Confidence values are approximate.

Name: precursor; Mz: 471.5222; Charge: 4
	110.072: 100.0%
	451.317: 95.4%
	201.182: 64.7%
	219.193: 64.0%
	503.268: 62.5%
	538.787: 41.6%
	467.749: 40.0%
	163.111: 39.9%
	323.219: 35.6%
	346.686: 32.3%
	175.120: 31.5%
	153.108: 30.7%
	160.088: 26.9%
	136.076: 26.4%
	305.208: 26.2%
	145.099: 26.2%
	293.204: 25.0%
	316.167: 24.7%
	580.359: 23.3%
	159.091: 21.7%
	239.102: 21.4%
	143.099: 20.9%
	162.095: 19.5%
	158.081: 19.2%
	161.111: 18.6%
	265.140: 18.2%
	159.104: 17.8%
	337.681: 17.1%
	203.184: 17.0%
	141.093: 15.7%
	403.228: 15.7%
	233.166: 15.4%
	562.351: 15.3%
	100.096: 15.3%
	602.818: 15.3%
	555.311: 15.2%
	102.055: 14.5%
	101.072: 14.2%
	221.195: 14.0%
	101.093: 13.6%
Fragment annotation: immonium Q = 101.072, immonium E = 102.055, immonium H = 110.072, immonium Y = 136.076, b3-H2O++ = 337.681, b3++ = 346.686, b4++ = 403.228, y1+ = 451.317, b5++ = 467.749, b6++ = 503.268, b7++ = 538.787, b2+ = 555.311, y2-H2O+ = 562.351, y2+ = 580.359, b8++ = 602.818
Ranking:
#1 (itraq8)-YSHLEAAQVEK(itraq8) (prob. 90%)
PTMs: an iTRAQ 8-plex tag on the N-terminus and an iTRAQ 8-plex tag on K11 | Intensity explained: 45% | Backbone bonds with an ion: 9 of 10 | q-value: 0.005 | Protein's organism: Penaeus vannamei | Observed mass: 1882.060 Da

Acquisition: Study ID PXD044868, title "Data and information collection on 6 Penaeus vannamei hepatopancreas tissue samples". The sample was prepared from Penaeus vannamei. The sample: material: hepatopancreas; treatment: white spot syndrome virus infection; time: 12 h post infection. The protease used was trypsin. The instrument was Q Exactive HF.